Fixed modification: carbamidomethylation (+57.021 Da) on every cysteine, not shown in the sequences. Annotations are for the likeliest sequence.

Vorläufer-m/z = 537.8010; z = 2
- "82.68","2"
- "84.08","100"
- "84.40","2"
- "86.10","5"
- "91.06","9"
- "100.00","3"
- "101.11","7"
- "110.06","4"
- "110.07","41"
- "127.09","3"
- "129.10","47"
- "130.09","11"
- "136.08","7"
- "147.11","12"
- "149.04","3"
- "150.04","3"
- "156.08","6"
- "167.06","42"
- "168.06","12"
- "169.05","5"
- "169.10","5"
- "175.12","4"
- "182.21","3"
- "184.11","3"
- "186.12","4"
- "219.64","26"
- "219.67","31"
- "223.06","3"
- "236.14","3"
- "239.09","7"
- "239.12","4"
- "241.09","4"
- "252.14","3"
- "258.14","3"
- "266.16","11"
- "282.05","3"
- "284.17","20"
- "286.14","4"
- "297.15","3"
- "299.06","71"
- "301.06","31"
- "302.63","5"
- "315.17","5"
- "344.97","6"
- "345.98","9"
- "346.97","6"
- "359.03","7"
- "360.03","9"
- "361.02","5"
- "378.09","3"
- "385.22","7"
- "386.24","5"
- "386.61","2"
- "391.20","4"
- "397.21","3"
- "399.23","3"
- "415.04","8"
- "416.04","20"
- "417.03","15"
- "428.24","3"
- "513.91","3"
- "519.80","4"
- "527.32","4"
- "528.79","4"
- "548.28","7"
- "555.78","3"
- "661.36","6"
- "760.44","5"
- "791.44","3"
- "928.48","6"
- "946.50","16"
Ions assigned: {"84.08": "imm K-NH3", "86.10": "imm L/I", "101.11": "a1", "110.07": "imm H", "129.10": "y1-H2O", "130.09": "y1-NH3", "136.08": "imm Y", "147.11": "y1", "169.10": "b2-NH3", "186.12": "b2", "266.16": "y2-H2O", "284.17": "y2", "286.14": "GEV internal", "297.15": "b3-H2O", "315.17": "b3", "385.22": "y3", "397.21": "b4-NH3", "399.23": "GEVI internal", "527.32": "b5", "528.79": "parent-H2O^2", "548.28": "y4", "661.36": "y5", "760.44": "y6", "791.44": "b7", "928.48": "b8", "946.50": "y8"}
Proposed peptides:
1. KGEVIYTHK (high)
Chemical formula: C49H79N13O14 | Precursor error: +0.5 ppm | Explained intensity: 46% | Bond coverage: 8 of 8 | From protein: Glideosome-associated protein 50 (GAP50, Q8I2X3) | Measured neutral mass: 1073.587 Da

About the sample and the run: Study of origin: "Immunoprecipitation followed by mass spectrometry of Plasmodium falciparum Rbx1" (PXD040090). Sample organism: Plasmodium falciparum 3D7. Sample conditions: genotype: episomal PfRbx1-myc expression; treatment: Myc-Trap immunoprecipitation; extract: anti-Myc immunoprecipitate eluate. The proteins were cleaved with trypsin. MS/MS on Q Exactive HF, fragmentation by HCD.